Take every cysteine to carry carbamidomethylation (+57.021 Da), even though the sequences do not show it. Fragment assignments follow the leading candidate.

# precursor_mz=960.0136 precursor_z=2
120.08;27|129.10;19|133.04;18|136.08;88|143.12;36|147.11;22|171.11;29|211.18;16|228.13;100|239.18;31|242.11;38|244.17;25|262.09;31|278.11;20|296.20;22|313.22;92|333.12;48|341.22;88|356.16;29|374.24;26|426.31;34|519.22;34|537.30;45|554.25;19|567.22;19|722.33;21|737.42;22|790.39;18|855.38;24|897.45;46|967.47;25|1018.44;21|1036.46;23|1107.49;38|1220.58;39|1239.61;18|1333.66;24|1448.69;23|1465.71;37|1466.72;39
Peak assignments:
m/z 967.47: y(9)
m/z 1465.71: y(14)
m/z 171.11: b(2)
m/z 228.13: b(3)
m/z 341.22: b(4)
m/z 1448.69: y(14)-NH3
m/z 143.12: a(2)
m/z 313.22: a(4)
m/z 242.11: internal SPG
m/z 356.16: internal NSPG
m/z 1466.72: y(14) isotope
Best match: GIGLIPTVNSPGHMDAILN (0.70); else other (0.30)

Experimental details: Proteins were digested with trypsin. Precursors were fragmented using HCD; instrument: Orbitrap Fusion Lumos.